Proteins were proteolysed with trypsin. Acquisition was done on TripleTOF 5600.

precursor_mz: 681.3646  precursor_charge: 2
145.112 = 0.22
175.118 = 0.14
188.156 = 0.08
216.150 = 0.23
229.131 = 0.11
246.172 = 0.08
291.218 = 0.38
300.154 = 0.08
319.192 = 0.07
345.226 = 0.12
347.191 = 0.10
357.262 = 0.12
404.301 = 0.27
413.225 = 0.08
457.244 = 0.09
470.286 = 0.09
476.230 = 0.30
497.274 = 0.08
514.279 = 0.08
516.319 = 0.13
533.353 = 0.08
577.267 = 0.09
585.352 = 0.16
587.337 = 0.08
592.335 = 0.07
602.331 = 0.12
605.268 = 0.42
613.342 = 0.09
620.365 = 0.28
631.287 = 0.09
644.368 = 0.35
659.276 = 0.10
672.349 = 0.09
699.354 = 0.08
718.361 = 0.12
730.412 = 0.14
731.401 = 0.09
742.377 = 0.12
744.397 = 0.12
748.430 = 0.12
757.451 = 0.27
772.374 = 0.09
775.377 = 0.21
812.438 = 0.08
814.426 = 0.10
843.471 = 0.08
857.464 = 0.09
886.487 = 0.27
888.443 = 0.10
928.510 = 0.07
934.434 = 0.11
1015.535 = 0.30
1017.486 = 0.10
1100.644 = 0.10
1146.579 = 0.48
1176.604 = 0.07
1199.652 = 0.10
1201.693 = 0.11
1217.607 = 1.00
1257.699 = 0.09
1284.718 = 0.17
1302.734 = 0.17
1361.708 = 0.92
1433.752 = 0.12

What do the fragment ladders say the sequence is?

The precursor at m/z 681.3646, charge 2+, has a neutral mass of 1360.715 Da.

y series, reading in from the C-terminus, initial value water plus a proton (19.018):
y1 175.118: +156.100 = R
y3 345.226: +170.108 = perhaps A + V, or G + L/I (order unknown)
y(n) 644.368: +299.142 = an unread stretch
y(n) 757.451: +113.083 = L/I
y(n) 886.487: +129.036 = E
y(n) 1015.535: +129.048 = E
y(n) 1146.579: +131.044 = M
Beyond the last y ion, up to the whole peptide (MH+): 215.14 = A with the terminal +144.10

Reading from the N-terminal end, the b series starts at a proton (1.007):
b1 216.150: +215.143 = A with the terminal +144.10
b2 347.191: +131.041 = M
b3 476.230: +129.039 = E
b4 605.268: +129.038 = E
b5 718.361: +113.093 = L/I
b6 775.377: +57.016 = G
b8 1017.486: +242.109 = perhaps E + L/I, or N + Q (order unknown)
From the last b ion up to MH+ less water: 326.23 = an unread stretch

What the steps support is [+144.1021]-AMEELG[242.109 Da][170.108 Da]R; they leave the rest open. I and L are not distinguished.

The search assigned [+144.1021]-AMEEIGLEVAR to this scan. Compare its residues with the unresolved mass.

The gap of 242.109 is LE, calculated 242.127.
The gap of 170.108 is VA, calculated 170.106.
Peptide mass: 1360.714 Da (calculated).

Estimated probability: 0.99
Marked peaks: 175.118 [y1], 216.150 [b1], 229.131 [y2-NH3], 300.154 [internal EIG], 319.192 [a2], 345.226 [y3], 347.191 [b2], 457.244 [y4-NH3], 476.230 [b3], 605.268 [b4], 644.368 [y6], 672.349 [precursor-H2O^2], 718.361 [b5], 757.451 [y7], 775.377 [b6], 886.487 [y8], 1015.535 [y9], 1017.486 [b8], 1146.579 [y10], 1361.708 [precursor]